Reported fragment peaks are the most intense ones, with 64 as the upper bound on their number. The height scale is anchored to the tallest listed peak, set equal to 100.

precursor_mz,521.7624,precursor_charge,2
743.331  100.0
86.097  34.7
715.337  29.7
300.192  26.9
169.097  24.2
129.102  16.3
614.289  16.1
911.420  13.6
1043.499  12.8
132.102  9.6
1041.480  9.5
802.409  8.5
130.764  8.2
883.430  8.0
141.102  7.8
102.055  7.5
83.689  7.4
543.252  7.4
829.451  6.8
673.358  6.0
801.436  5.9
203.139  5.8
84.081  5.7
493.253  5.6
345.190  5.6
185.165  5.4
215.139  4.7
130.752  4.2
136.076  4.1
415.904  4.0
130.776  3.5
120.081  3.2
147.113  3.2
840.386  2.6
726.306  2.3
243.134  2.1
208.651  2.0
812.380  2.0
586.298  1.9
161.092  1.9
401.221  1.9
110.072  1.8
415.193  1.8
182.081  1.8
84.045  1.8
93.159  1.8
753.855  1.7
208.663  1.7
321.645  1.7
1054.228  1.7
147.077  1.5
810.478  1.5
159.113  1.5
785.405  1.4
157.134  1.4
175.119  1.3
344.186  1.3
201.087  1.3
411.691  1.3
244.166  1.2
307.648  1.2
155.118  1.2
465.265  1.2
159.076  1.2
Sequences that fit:
- REEGAAEPAL, probability 99%
Elemental formula: C43H71N13O17; Error: +1.1 ppm; Share of listed intensity explained: 65%; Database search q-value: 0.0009; Protein match: Melanoma-associated antigen F1 (MAGEF1, Q9HAY2); Residues: 45-54; Species: Homo sapiens; Precursor neutral mass: 1041.510 Da; Residues the ladder does not order: R1-E3, G4-A5
Assignments:
743.331  100.0 b7
86.097  34.7 immonium L/I
715.337  29.7 a7
300.192  26.9 y3
169.097  24.2 internal PA
129.102  16.3 n/a
614.289  16.1 b6
911.420  13.6 b9
1043.499  12.8 n/a
132.102  9.6 y1
1041.480  9.5 n/a
802.409  8.5 n/a
130.764  8.2 n/a
883.430  8.0 a9
141.102  7.8 internal PA-28
102.055  7.5 immonium E
83.689  7.4 n/a
543.252  7.4 b5
829.451  6.8 n/a
673.358  6.0 n/a
801.436  5.9 n/a
203.139  5.8 y2
84.081  5.7 n/a
493.253  5.6 n/a
345.190  5.6 n/a
185.165  5.4 n/a
215.139  4.7 n/a
130.752  4.2 n/a
136.076  4.1 n/a
415.904  4.0 n/a
130.776  3.5 n/a
120.081  3.2 n/a
147.113  3.2 n/a
840.386  2.6 b8
726.306  2.3 b7-17
243.134  2.1 n/a
208.651  2.0 n/a
812.380  2.0 n/a
586.298  1.9 a6
161.092  1.9 n/a
401.221  1.9 n/a
110.072  1.8 n/a
415.193  1.8 b3
182.081  1.8 n/a
84.045  1.8 immonium E-18
93.159  1.8 n/a
753.855  1.7 n/a
208.663  1.7 n/a
321.645  1.7 n/a
1054.228  1.7 n/a
147.077  1.5 n/a
810.478  1.5 n/a
159.113  1.5 n/a
785.405  1.4 n/a
157.134  1.4 n/a
175.119  1.3 n/a
344.186  1.3 n/a
201.087  1.3 internal AE
411.691  1.3 b8-18^2+
244.166  1.2 n/a
307.648  1.2 b6^2+
155.118  1.2 n/a
465.265  1.2 n/a
159.076  1.2 n/a

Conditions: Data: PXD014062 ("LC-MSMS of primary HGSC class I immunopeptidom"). Sample: Homo sapiens. Tumor homogenized in CHAPS lysis buffer; MHC class I peptides immunoprecipitated with W6/32 antibody beads, dried; nano-LC C18 56-min gradient on Q Exactive HF, data-dependent top-20 MS/MS. Conditions of this sample: material: ovarian tumor tissue; clinical group: high-grade serous ovarian carcinoma; extract: MHC class I immunoprecipitated peptides (W6/32). Keep in mind that nobody digested this sample with a protease before measuring it. Instrument for these spectra: Q Exactive HF.